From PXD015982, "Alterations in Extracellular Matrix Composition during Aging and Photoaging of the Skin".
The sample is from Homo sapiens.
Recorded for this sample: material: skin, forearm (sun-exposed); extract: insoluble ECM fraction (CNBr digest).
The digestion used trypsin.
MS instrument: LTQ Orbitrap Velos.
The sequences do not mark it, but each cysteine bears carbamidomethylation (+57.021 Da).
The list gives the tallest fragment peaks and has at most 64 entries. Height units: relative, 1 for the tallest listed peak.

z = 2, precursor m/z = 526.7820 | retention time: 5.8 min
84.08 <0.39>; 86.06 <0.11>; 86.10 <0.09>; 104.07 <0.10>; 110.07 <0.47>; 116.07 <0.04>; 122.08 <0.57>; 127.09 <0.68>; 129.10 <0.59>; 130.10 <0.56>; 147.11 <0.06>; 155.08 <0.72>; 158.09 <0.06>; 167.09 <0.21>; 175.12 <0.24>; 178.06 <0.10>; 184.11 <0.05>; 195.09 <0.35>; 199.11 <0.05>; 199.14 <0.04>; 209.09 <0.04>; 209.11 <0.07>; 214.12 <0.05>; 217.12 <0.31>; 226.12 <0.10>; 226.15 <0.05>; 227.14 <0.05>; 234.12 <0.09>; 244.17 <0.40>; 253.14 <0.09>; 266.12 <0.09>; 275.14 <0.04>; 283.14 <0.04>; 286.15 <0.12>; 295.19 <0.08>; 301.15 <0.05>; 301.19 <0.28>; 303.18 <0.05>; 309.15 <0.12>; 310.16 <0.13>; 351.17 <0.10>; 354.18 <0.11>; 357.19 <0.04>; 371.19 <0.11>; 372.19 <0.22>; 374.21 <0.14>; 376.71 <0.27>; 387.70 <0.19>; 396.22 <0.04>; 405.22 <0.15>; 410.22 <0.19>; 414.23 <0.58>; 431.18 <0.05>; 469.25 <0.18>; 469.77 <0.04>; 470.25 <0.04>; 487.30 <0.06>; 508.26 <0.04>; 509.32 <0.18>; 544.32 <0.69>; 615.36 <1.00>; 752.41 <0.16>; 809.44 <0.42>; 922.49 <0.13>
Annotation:
y1 +R: 175.12
y3 +GA: 303.18
y4 +A: 374.21
y5 +L: 487.30
y6 +G: 544.32
y7 +A: 615.36
y8 +H: 752.41
y8^2: 376.71
y9 +G: 809.44
y9^2: 405.22
b3 +DKG: 301.15
y1-17: 158.09
y3-17: 286.15
y4-17: 357.19
b2-18: 226.12
b3-18: 283.14
internal GHA: 266.12
imm K-17: 84.08
imm L/I: 86.10
imm H: 110.07
ID: DKGHAGLAGAR
Probability correct: 99%
Calculated monoisotopic mass: 1051.5523 Da
Share of listed intensity explained: 36%
Backbone bonds with an ion: 8 of 10
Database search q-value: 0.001
Peptide ends: one end was not made by the enzyme
Order taken from the database: D1-K2, G9-A10